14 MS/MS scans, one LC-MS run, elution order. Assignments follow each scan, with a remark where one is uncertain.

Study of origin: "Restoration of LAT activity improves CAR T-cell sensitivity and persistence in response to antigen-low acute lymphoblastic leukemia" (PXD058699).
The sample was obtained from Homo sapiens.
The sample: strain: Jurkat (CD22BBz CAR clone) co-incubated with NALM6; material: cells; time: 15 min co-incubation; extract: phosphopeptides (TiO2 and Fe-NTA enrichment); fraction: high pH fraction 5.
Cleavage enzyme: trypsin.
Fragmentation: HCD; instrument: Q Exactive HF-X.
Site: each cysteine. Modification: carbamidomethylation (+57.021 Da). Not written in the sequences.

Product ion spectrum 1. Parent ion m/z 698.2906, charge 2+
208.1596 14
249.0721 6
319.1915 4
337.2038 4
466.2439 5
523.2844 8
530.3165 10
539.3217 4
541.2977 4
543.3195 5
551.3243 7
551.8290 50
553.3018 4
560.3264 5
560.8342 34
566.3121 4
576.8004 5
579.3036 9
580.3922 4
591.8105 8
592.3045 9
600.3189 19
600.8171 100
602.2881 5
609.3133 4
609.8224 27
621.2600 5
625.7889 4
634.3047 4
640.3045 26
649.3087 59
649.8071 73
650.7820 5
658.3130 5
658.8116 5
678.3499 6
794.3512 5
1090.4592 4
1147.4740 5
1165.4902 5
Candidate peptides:
1) K(+4.03)GNAEGSS(+79.97)DEEGK(+4.03), low
2) K(+4.03)GNAEGS(+79.97)SDEEGK(+4.03), low
Protein: Hepatoma-derived growth factor (HDGF, P51858)
Neutral mass: 1394.567 Da
Peaks accounted for (best match): 208.16 y2 +GK(+4.03); 337.20 y3 +E; 466.24 y4 +E; 319.19 y3-H2O; 794.35 y8-H3PO4; 1165.49 y12-H3PO4; 1090.46 b11-H3PO4; 1147.47 b12-H3PO4; 649.31 parent-H3PO4^2; 649.81 parent-H3PO4^2 iso1

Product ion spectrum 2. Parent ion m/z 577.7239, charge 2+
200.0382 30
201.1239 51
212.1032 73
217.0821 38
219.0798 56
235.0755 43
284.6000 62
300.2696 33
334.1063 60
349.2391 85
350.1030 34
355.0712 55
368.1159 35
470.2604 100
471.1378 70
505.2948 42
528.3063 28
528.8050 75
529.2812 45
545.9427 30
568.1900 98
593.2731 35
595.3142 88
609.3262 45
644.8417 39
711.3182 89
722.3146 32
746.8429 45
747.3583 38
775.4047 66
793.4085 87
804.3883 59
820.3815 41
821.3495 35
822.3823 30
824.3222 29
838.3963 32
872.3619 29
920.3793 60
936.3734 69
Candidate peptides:
1) SMDAM(+15.99)SS(+79.97)PTK(+4.03), low
2) SMDAM(+15.99)S(+79.97)SPTK(+4.03), very low
Neutral mass: 1153.433 Da
Peaks accounted for (best match): 349.24 y3 +PTK(+4.03); 821.35 y7; 936.37 y8 +D; 219.08 b2 +SM; 334.11 b3 +D; 505.29 y5-H3PO4; 838.40 y8-H3PO4

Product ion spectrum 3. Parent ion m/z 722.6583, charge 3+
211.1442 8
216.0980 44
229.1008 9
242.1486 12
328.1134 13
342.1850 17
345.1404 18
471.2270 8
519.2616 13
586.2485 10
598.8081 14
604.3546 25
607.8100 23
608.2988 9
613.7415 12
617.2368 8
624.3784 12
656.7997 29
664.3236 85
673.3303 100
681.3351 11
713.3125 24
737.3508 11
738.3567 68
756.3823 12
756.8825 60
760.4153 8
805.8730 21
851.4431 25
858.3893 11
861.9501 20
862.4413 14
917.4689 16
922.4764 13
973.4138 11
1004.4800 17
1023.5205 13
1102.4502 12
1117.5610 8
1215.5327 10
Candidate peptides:
1) TGR(+6.02)DT(+79.97)PENGETAIGAENSEK(+4.03), low
2) T(+79.97)GR(+6.02)DTPENGETAIGAENSEK(+4.03), very low
Protein: Formin-binding protein 4 (FNBP4, Q8N3X1)
Neutral mass: 2164.953 Da
Peaks accounted for (best match): 681.34 y6; 738.36 y7 +G; 851.44 y8 +I; 922.48 y9 +A; 1023.52 y10 +T; 617.24 b5; 519.26 b5-H3PO4; 613.74 b11-H2O^2

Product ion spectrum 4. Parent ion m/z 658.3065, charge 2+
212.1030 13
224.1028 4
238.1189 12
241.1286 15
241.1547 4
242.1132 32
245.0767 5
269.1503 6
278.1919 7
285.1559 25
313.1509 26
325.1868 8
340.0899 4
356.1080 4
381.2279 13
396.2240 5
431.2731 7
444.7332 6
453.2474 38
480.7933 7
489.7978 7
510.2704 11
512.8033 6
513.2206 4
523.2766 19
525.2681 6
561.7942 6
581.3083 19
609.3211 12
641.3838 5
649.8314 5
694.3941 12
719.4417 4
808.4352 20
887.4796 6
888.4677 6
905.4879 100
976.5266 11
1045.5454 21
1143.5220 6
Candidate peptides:
1) TAS(+79.97)APNLAETEK(+4.03), very high
Monoisotopic mass: 1314.6006 Da
Intensity explained: 75%
Bonds covered: 8 of 11
Protein: Liprin-beta-1 (PPFIBP1, Q86W92)
Neutral mass: 1314.598 Da
Peaks accounted for: 381.23 y3 +TEK(+4.03); 510.27 y4 +E; 581.31 y5 +A; 694.39 y6 +L; 808.44 y7 +N; 905.49 y8 +P; 453.25 y8^2; 976.53 y9 +A; 1143.52 y10 +S(+79.97); 340.09 b3 +TAS(+79.97); 887.48 y8-H2O; 888.47 y8-NH3; 444.73 y8-NH3^2; 1045.55 y10-H3PO4; 523.28 y10-H3PO4^2; 242.11 b3-H3PO4; 313.15 b4-H3PO4; 609.32 parent-H3PO4^2; 212.10 internal PN; 325.19 internal PNL; 396.22 internal APNL; 525.27 internal PNLAE

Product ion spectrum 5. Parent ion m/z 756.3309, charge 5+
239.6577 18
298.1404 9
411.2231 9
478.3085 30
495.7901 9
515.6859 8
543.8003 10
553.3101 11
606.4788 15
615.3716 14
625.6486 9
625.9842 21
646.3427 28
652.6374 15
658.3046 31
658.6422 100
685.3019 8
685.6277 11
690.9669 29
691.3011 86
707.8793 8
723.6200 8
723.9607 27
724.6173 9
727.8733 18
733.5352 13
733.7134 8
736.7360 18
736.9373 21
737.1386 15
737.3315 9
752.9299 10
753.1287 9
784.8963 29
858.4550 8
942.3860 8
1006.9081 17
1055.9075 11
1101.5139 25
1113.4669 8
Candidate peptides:
1) IGHHS(+79.97)TSDDSSAYR(+6.02)S(+79.97)VDEVNYWDK(+4.03)QDHPISR(+6.02), very low
2) IGHHS(+79.97)TSDDS(+79.97)SAYR(+6.02)SVDEVNYWDK(+4.03)QDHPISR(+6.02), very low
3) IGHHSTS(+79.97)DDSSAYR(+6.02)S(+79.97)VDEVNYWDK(+4.03)QDHPISR(+6.02), very low
4) IGHHS(+79.97)TSDDSS(+79.97)AYR(+6.02)SVDEVNYWDK(+4.03)QDHPISR(+6.02), very low
Neutral mass: 3776.618 Da
Peaks accounted for (best match): 478.31 y4; 239.66 y4^2; 615.37 y5 +H; 858.46 y7 +QD; 495.79 y8^2 +K(+4.03); 553.31 y9^2 +D; 646.34 y10^2 +W; 727.87 y11^2 +Y; 784.90 y12^2 +N; 733.71 y30^5; 515.69 b9^2; 1055.91 b18^2; 942.39 b17-H3PO4^2; 1006.91 b18-H3PO4^2; 1113.47 b20-H3PO4^2; 736.74 parent-H3PO4^5; 752.93 parent-NH3^5; 736.94 parent-H3PO4^5 iso1; 737.14 parent-H3PO4^5 iso2; 753.13 parent-NH3^5 iso1

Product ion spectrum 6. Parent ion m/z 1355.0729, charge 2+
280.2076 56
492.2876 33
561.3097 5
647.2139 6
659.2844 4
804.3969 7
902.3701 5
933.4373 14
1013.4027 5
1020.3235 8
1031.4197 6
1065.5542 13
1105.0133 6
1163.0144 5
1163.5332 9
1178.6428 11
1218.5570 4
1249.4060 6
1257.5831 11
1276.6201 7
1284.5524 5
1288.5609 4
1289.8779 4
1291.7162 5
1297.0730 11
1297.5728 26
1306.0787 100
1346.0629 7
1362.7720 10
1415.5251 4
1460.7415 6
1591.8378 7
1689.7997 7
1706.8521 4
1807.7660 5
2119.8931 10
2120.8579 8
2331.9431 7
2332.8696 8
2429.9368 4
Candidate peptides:
1) TGEDEDEEDNDALLK(+4.03)ENES(+79.97)PDVR(+6.02), very high
Monoisotopic mass: 2708.1219 Da
Intensity explained: 82%
Bonds covered: 10 of 22
Protein: THO complex subunit 1 (THOC1, Q96FV9)
Neutral mass: 2708.131 Da
Peaks accounted for: 280.21 y2 +VR(+6.02); 492.29 y4 +PD; 659.28 y5 +S(+79.97); 902.37 y7 +NE; 1031.42 y8 +E; 1163.53 y9 +K(+4.03); 1276.62 y10 +L; 1460.74 y12 +AL; 1689.80 y14 +ND; 647.21 b6; 1020.32 b9 +EED; 1249.41 b11 +ND; 1807.77 b16; 2429.94 b21; 561.31 y5-H3PO4; 804.40 y7-H3PO4; 933.44 y8-H3PO4; 1013.40 y8-H2O; 1065.55 y9-H3PO4; 1178.64 y10-H3PO4; 1291.72 y11-H3PO4; 1362.77 y12-H3PO4; 1591.84 y14-H3PO4; 1706.85 y15-H3PO4; 1105.01 y19-H3PO4^2; 1415.53 b13-H2O; 2119.89 b19-H3PO4; 2331.94 b21-H3PO4; 1306.08 parent-H3PO4^2; 1346.06 parent-H2O^2

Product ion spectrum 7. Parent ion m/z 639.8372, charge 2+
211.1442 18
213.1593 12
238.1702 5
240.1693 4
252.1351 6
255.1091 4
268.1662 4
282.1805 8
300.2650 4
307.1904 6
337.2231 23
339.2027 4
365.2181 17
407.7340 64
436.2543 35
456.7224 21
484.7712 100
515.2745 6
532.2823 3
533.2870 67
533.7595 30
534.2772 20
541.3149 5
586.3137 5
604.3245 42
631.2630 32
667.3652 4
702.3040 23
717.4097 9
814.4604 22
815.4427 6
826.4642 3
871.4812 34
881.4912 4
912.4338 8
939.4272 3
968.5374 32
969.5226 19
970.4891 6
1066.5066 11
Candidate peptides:
1) VLPGPIAPES(+79.97)SK(+4.03), high
2) VLPGPIAPESS(+79.97)K(+4.03), very low
Monoisotopic mass: 1277.6570 Da
Intensity explained: 84%
Bonds covered: 5 of 11
Protein: Chromodomain-helicase-DNA-binding protein 8 (CHD8, Q9HCK8)
Neutral mass: 1277.660 Da
Peaks accounted for (best match): 238.17 y2 +SK(+4.03); 631.26 y5 +PES(+79.97); 702.30 y6 +A; 912.43 y8 +PI; 456.72 y8^2; 1066.51 y10 +PG; 533.76 y10^2; 213.16 b2 +VL; 307.19 y3-H3PO4; 533.29 y5-H3PO4; 604.32 y6-H3PO4; 717.41 y7-H3PO4; 814.46 y8-H3PO4; 407.73 y8-H3PO4^2; 871.48 y9-H3PO4; 968.54 y10-H3PO4; 484.77 y10-H3PO4^2; 541.31 y11-H3PO4^2; 211.14 internal LP; 252.14 internal PGP; 268.17 internal LPG; 282.18 internal PIA; 339.20 internal GPIA; 365.22 internal LPGP; 436.25 internal PGPIA

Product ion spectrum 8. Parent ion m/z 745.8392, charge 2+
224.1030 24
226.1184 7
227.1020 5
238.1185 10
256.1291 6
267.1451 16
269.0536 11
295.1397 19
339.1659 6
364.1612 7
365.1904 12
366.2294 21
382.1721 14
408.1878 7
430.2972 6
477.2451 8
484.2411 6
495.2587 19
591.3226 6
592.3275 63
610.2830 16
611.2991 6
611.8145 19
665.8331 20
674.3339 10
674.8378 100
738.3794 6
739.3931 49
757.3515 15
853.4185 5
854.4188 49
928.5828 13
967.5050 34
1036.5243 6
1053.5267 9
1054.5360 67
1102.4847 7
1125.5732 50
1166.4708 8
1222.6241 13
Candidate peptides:
1) TS(+79.97)PASLDFPESQK(+4.03), high
2) T(+79.97)SPASLDFPESQK(+4.03), very low
Monoisotopic mass: 1489.6640 Da
Intensity explained: 54%
Bonds covered: 8 of 12
Protein: Chromosome alignment-maintaining phosphoprotein 1 (CHAMP1, Q96JM3)
Neutral mass: 1489.664 Da
Peaks accounted for (best match): 366.23 y3 +SQK(+4.03); 592.33 y5 +PE; 739.39 y6 +F; 854.42 y7 +D; 967.51 y8 +L; 1054.54 y9 +S; 1125.57 y10 +A; 1222.62 y11 +P; 611.81 y11^2; 269.05 b2 +TS(+79.97); 1036.52 y9-H2O; 339.17 b4-H3PO4; 227.10 internal PE; 238.12 internal PAS-H2O; 256.13 internal PAS; 484.24 internal PASLD

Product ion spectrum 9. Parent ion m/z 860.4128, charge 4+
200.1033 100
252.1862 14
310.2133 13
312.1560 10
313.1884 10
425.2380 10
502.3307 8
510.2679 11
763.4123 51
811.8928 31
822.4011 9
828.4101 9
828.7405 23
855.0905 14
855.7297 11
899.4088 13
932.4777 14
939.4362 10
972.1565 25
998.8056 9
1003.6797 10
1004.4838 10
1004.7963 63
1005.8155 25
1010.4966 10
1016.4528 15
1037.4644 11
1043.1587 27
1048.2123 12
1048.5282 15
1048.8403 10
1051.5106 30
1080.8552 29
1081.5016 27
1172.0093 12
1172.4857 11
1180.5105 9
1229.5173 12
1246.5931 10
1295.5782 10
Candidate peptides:
1) AQIDPVLLK(+4.03)NSSQQDNSSR(+6.02)ES(+79.97)PSLEDEETK(+4.03), low
2) AQIDPVLLK(+4.03)NSSQQDNSS(+79.97)R(+6.02)ESPSLEDEETK(+4.03), very low
3) AQIDPVLLK(+4.03)NSSQQDNS(+79.97)SR(+6.02)ESPSLEDEETK(+4.03), very low
Neutral mass: 3437.622 Da
Peaks accounted for (best match): 252.19 y2 +TK(+4.03); 510.27 y4 +EE; 1051.51 y9; 899.41 y15^2; 1172.01 y20^2; 1004.48 y26^3; 200.10 b2 +AQ; 313.19 b3 +I; 310.21 internal PVL; 312.16 internal DPV; 425.24 internal IDPV

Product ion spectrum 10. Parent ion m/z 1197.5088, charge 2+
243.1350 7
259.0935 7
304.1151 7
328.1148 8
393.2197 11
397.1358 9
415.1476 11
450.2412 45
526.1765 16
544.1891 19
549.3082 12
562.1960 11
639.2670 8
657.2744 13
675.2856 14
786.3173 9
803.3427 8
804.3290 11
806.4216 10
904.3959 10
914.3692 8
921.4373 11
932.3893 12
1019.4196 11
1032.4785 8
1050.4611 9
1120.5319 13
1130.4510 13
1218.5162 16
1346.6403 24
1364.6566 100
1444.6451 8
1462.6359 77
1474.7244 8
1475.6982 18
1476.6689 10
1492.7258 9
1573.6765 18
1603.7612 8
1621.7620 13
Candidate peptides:
1) EESSELEQPFAQDTS(+79.97)SVGPDR(+6.02), low
2) EESSELEQPFAQDTSS(+79.97)VGPDR(+6.02), low
Neutral mass: 2393.003 Da
Peaks accounted for (best match): 393.22 y3 +PDR(+6.02); 450.24 y4 +G; 549.31 y5 +V; 803.34 y7 +S(+79.97)S; 904.40 y8 +T; 1019.42 y9 +D; 1218.52 y11 +AQ; 1462.64 y13 +PF; 259.09 b2 +EE; 562.20 b5 +SSE; 675.29 b6 +L; 804.33 b7 +E; 932.39 b8 +Q; 806.42 y8-H3PO4; 921.44 y9-H3PO4; 1130.45 y10-NH3; 1120.53 y11-H3PO4; 1364.66 y13-H3PO4; 1492.73 y14-H3PO4; 1621.76 y15-H3PO4; 328.11 b3-H2O; 415.15 b4-H2O; 544.19 b5-H2O; 657.27 b6-H2O; 786.32 b7-H2O; 914.37 b8-H2O; 1573.68 b14-H2O; 243.14 internal EL; 304.12 internal ESS

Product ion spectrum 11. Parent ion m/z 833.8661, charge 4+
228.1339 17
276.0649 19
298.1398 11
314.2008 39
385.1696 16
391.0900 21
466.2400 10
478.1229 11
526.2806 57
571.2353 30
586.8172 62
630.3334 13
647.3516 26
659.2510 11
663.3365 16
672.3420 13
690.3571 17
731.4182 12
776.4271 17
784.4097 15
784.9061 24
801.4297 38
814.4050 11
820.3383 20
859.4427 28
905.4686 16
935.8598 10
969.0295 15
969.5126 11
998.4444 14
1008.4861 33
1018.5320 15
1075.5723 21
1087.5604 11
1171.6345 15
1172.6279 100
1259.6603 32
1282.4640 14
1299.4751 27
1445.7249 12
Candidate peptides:
1) CDDSPR(+6.02)T(+79.97)PSNTPSAEADWSPGLELHPDYK(+4.03), moderate
2) CDDSPR(+6.02)TPS(+79.97)NTPSAEADWSPGLELHPDYK(+4.03), very low
3) CDDS(+79.97)PR(+6.02)TPSNTPSAEADWSPGLELHPDYK(+4.03), very low
4) CDDSPR(+6.02)TPSNT(+79.97)PSAEADWSPGLELHPDYK(+4.03), very low
Protein: Deoxynucleoside triphosphate triphosphohydrolase SAMHD1 (SAMHD1, Q9Y3Z3)
Neutral mass: 3331.435 Da
Peaks accounted for (best match): 314.20 y2 +YK(+4.03); 526.28 y4 +PD; 663.34 y5 +H; 776.43 y6 +L; 905.47 y7 +E; 1075.57 y9 +GL; 1172.63 y10 +P; 586.82 y10^2; 1259.66 y11 +S; 630.33 y11^2; 1445.72 y12 +W; 1008.49 y18^2; 276.06 b2 +CD; 391.09 b3 +D; 478.12 b4 +S; 659.25 b11^2; 820.34 b7-H3PO4; 1299.48 b11-H2O; 935.86 b17-NH3^2; 385.17 internal PSAE; 571.24 internal PSAEAD; 647.35 internal PGLELH

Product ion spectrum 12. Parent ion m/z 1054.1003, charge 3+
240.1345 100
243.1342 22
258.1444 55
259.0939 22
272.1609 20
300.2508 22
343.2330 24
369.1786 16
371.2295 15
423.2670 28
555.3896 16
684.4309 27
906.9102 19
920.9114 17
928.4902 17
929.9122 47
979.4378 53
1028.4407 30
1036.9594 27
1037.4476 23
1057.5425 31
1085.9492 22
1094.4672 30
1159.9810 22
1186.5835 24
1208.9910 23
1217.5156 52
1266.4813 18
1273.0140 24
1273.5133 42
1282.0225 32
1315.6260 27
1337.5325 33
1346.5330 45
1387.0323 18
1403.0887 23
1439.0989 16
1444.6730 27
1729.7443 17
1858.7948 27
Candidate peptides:
1) VSALEEDMDDVESS(+79.97)EEEEEEDEK(+4.03)LER(+6.02), low
2) VSALEEDMDDVES(+79.97)SEEEEEEDEK(+4.03)LER(+6.02), low
Protein: Pre-mRNA-splicing factor 38A (PRPF38A, Q8NAV1)
Neutral mass: 3159.279 Da
Peaks accounted for (best match): 423.27 y3 +LER(+6.02); 555.39 y4 +K(+4.03); 684.43 y5 +E; 928.49 y7 +ED; 1057.54 y8 +E; 1186.58 y9 +E; 1315.63 y10 +E; 1444.67 y11 +E; 1028.44 y16^2; 1085.95 y17^2 +D; 1208.99 y19^2 +MD; 1266.48 y20^2 +D; 258.14 b3 +VSA; 371.23 b4 +L; 1729.74 y14-H3PO4; 1858.79 y15-H3PO4; 929.91 y15-H3PO4^2; 979.44 y16-H3PO4^2; 1036.96 y17-H3PO4^2; 1094.47 y18-H3PO4^2; 1159.98 y19-H3PO4^2; 1217.52 y20-H3PO4^2; 1282.02 y21-H3PO4^2; 1346.53 y22-H3PO4^2; 1387.03 y22-NH3^2; 1403.09 y23-H3PO4^2; 240.13 b3-H2O; 343.23 a4; 243.13 internal LE; 259.09 internal EE; 272.16 internal SAL

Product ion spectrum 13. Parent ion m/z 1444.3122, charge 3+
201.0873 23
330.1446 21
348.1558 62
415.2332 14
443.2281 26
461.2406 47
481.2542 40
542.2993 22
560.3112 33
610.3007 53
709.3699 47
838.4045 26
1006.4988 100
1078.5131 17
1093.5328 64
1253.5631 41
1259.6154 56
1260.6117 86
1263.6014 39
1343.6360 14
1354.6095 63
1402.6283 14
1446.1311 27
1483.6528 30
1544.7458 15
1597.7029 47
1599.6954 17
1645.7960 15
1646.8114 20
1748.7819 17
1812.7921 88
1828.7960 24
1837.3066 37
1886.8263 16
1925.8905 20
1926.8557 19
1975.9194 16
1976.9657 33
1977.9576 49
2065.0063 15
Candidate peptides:
1) EAFLVLSDEEDISGEK(+4.03)DES(+79.97)EVISQNETCSPAEVESNEK(+4.03), low
2) EAFLVLSDEEDIS(+79.97)GEK(+4.03)DESEVISQNETCSPAEVESNEK(+4.03), very low
3) EAFLVLS(+79.97)DEEDISGEK(+4.03)DESEVISQNETCSPAEVESNEK(+4.03), very low
Protein: Activating transcription factor 7-interacting protein 1 (ATF7IP, Q6VMQ6)
Neutral mass: 4329.915 Da
Peaks accounted for (best match): 481.25 y4; 610.30 y5 +E; 709.37 y6 +V; 838.40 y7 +E; 1006.50 y9 +PA; 1093.53 y10 +S; 1253.56 y11 +C; 1354.61 y12 +T; 1483.65 y13 +E; 1597.70 y14 +N; 1812.79 y16 +SQ; 1925.89 y17 +I; 1599.70 y28^2; 201.09 b2 +EA; 348.16 b3 +F; 461.24 b4 +L; 560.31 b5 +V; 1837.31 y33-H3PO4^2; 1926.86 y34-H2O^2; 330.14 b3-H2O; 443.23 b4-H2O; 542.30 b5-H2O; 1343.64 b12-H2O

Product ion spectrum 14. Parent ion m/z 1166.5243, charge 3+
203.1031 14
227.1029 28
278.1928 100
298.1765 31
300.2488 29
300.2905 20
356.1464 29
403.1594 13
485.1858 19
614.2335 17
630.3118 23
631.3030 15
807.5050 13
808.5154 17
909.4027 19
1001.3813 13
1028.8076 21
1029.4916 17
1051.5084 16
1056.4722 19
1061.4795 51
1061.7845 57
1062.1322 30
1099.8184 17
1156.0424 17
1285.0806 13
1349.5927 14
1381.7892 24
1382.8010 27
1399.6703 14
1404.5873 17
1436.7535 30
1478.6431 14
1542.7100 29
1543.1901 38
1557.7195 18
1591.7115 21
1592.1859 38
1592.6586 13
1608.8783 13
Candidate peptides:
1) TTIPEEEEEEEEAAGVVVEEELFHQQGT(+79.97)PR(+6.02), high
Monoisotopic mass: 3496.5502 Da
Intensity explained: 37%
Bonds covered: 9 of 29
Protein: Lamin-B1 (LMNB1, P20700)
Neutral mass: 3496.551 Da
Peaks accounted for: 278.19 y2 +PR(+6.02); 909.40 y7; 1056.47 y8 +F; 1156.04 y20^2; 1285.08 y22^2 +EE; 1349.59 y23^2 +E; 1478.64 y25^2 +EE; 1591.71 y27^2 +PE; 203.10 b2 +TT; 1542.71 y27-H3PO4^2; 298.18 b3-H2O; 356.15 internal PEE; 485.19 internal PEEE; 614.23 internal PEEEE